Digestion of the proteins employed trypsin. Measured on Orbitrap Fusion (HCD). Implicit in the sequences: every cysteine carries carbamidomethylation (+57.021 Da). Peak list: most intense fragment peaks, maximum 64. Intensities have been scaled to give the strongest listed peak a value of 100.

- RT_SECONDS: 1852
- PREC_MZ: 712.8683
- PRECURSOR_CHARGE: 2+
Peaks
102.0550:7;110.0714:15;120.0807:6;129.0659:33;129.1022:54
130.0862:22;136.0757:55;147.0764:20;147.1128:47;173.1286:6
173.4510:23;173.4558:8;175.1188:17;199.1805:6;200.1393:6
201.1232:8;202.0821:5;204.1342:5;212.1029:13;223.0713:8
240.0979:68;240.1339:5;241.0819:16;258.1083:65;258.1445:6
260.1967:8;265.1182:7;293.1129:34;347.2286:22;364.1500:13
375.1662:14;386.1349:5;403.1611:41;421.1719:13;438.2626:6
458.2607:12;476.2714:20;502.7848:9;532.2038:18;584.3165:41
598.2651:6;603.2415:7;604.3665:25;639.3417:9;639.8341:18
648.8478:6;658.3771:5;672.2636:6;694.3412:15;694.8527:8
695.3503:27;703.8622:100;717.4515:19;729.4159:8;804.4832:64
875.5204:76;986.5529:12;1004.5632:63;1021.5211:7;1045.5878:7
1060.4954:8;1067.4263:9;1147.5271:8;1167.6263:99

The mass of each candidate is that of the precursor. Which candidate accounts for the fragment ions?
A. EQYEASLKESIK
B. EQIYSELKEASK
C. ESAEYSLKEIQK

A, peptide EQYEASLKESIK. Matched b and y fragment ions: 15 for A, 4 for B and 1 for C.

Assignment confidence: confident
Assignments:
m/z 102.0550: a1
m/z 129.1022: y1-H2O
m/z 130.0862: y1-NH3
m/z 136.0757: imm. Y
m/z 147.1128: y1
m/z 173.1286: internal SL-CO
m/z 201.1232: internal SL
m/z 240.0979: b2-H2O
m/z 240.1339: internal KE-H2O
m/z 241.0819: b2-NH3
m/z 258.1083: b2
m/z 258.1445: internal KE
m/z 260.1967: y2
m/z 265.1182: internal YE-CO
m/z 293.1129: internal YE
m/z 347.2286: y3
m/z 364.1500: internal YEA
m/z 403.1611: b3-H2O
m/z 421.1719: b3
m/z 438.2626: y8²⁺
m/z 458.2607: y4-H2O
m/z 476.2714: y4
m/z 502.7848: y9²⁺
m/z 532.2038: b4-H2O
m/z 584.3165: y10²⁺
m/z 603.2415: b5-H2O
m/z 604.3665: y5
m/z 639.3417: y11-H2O²⁺
m/z 639.8341: y11-NH3²⁺
m/z 703.8622: precursor-H2O²⁺
m/z 717.4515: y6
m/z 804.4832: y7
m/z 875.5204: y8
m/z 986.5529: y9-H2O
m/z 1004.5632: y9
m/z 1060.4954: b9-H2O
m/z 1147.5271: b10-H2O
m/z 1167.6263: y10